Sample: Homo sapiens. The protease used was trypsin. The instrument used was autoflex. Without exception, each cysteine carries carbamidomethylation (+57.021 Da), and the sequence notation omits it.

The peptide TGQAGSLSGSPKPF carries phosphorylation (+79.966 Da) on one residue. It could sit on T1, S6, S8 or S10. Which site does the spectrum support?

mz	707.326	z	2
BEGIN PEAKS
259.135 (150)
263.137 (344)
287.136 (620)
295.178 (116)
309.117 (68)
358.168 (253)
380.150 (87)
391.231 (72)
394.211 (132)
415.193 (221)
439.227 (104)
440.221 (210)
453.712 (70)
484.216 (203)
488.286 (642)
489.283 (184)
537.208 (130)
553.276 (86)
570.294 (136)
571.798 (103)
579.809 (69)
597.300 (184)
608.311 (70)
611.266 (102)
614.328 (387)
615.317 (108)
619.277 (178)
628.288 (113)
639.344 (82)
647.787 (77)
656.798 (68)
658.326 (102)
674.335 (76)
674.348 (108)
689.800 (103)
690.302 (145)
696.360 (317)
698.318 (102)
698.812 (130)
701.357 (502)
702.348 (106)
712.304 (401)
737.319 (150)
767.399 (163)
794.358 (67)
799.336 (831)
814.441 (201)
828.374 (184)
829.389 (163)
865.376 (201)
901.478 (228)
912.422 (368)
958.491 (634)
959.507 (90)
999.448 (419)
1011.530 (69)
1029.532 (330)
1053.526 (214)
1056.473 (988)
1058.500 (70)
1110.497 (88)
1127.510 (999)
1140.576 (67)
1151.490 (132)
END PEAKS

The peptide is TGQAGSLSGS(ph)PKPF; the site is S10. Modification at S10 explains b8 at 702.348 and y6 at 712.304; modification at S8 does not. The evidence from y6 at 712.304, y7 at 799.336 and y8 at 912.422 fits S10 and not S6. Localization to S10 is in line with y7 at 799.336, y10 at 1056.473 and y11 at 1127.510; localization to T1 is not.

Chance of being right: 99%
Matched peaks:
  1127.510 y11
  1056.473 y10
  799.336 y7
  488.286 y4
  958.491 y10-H3PO4
  287.136 b3
  701.357 y7-H3PO4
  999.448 y9
  712.304 y6
  614.328 y6-H3PO4
  912.422 y8
  263.137 y2
  1029.532 y11-H3PO4
  358.168 b4
  901.478 y9-H3PO4
  415.193 b5
  1053.526 b12-H3PO4
  484.216 b6-H2O
  814.441 y8-H3PO4
  597.300 b7-H2O
  828.374 b10-H3PO4
  619.277 y12-H2O²⁺
  259.135 a3
  1151.490 b12
  698.812 p-NH3²⁺
  628.288 y12²⁺
  615.317 b7
  674.348 a8
  702.348 b8
  658.326 p-H3PO4²⁺
  698.318 p-H2O²⁺
  1110.497 y11-NH3
  647.787 y13-H2O²⁺
  391.231 y3
  656.798 y13²⁺